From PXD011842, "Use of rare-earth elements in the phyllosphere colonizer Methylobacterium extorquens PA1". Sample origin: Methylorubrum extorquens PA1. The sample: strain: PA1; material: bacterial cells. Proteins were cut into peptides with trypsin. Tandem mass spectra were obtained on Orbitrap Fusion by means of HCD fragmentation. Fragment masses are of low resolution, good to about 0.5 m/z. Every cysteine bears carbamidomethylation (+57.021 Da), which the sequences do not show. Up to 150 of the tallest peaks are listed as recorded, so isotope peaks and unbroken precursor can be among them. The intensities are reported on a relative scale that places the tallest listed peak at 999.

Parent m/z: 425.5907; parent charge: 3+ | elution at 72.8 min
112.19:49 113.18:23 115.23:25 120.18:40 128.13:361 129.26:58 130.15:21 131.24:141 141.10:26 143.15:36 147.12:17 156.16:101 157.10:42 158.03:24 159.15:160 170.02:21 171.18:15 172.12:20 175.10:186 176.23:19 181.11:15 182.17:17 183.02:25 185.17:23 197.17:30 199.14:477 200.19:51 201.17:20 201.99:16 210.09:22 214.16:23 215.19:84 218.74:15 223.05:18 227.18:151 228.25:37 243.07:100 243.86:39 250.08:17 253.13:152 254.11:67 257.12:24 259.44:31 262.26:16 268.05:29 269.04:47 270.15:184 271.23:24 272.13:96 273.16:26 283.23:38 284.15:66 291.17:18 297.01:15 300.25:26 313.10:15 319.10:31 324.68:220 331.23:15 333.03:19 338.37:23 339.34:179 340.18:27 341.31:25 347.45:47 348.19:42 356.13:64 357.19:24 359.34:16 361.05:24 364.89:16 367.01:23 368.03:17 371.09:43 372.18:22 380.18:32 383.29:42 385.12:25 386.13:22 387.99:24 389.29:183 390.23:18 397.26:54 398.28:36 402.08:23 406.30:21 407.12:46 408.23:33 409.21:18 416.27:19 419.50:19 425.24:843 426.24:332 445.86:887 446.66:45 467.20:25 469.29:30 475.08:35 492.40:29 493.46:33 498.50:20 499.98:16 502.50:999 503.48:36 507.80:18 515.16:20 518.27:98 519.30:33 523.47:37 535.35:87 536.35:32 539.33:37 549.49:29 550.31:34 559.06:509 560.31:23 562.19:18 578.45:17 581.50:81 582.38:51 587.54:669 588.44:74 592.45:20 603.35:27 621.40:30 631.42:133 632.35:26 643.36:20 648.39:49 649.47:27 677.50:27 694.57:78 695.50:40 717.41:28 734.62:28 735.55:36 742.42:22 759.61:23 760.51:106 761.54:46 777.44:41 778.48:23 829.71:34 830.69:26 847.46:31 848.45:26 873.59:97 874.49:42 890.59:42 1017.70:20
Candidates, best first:
1. TGLILEIFGRR (very high)
Modifications: none
Formula: C58H99N17O15
Backbone bonds with an ion: 8 of 10
Protein match: GTPase HflX (hflX, A0A2N9AQC5)
Organism: Methylorubrum extorquens
Precursor neutral mass: 1273.750 Da
Residues whose order the peaks leave open: F8-R10
Identified fragments: 175.10: y1 +R; 535.35: y4 +FGR; 648.39: y5 +I; 324.68: y5^2; 777.44: y6 +E; 389.29: y6^2; 890.59: y7 +L; 445.86: y7^2; 502.50: y8^2 +I; 559.06: y9^2 +L; 587.54: y10^2 +G; 159.15: b2 +TG; 272.13: b3 +L; 518.27: y4-NH3; 631.42: y5-NH3; 760.51: y6-NH3; 873.59: y7-NH3; 131.24: a2; 120.18: Imm-F; 519.30: y4-NH3+i; 536.35: y4+i; 632.35: y5-NH3+i; 649.47: y5+i; 761.54: y6-NH3+i; 778.48: y6+i; 874.49: y7-NH3+i